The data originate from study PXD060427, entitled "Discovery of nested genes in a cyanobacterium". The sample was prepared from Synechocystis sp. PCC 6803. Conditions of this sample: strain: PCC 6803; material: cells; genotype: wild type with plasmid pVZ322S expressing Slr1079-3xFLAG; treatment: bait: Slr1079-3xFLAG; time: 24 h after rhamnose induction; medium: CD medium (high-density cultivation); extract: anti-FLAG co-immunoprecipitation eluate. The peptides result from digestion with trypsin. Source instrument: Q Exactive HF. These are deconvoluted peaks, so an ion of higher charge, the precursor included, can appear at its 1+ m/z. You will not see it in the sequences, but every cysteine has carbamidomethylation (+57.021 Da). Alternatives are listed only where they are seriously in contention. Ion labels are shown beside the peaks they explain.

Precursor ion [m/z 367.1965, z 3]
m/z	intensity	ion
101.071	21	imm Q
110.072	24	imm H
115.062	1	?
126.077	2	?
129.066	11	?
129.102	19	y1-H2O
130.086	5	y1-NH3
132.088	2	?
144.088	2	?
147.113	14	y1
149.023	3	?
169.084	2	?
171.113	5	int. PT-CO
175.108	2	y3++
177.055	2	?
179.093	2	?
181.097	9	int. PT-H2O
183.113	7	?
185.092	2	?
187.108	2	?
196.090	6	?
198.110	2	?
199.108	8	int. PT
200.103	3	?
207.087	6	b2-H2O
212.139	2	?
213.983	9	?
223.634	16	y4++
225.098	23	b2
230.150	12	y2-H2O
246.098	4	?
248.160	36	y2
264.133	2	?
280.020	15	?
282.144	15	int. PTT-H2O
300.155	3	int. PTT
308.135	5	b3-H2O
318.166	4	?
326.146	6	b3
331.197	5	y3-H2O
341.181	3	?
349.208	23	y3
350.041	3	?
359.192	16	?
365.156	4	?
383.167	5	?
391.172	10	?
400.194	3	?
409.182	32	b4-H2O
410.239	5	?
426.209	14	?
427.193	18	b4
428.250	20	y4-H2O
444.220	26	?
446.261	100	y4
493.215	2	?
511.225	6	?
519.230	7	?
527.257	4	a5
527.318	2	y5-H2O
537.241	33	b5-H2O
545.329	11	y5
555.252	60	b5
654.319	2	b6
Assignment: HSTTQVPTTK
ID confidence: 99%
Could also be: nothing close
Chemical formula: C46H78N14O17
Mass error: +0.7 ppm
Share of listed intensity explained: 74%
Cleavages seen: 8 of 9
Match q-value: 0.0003
Taxon: Synechocystis sp.
Measured neutral mass: 1098.568 Da
Order not shown by the fragments: H1-S2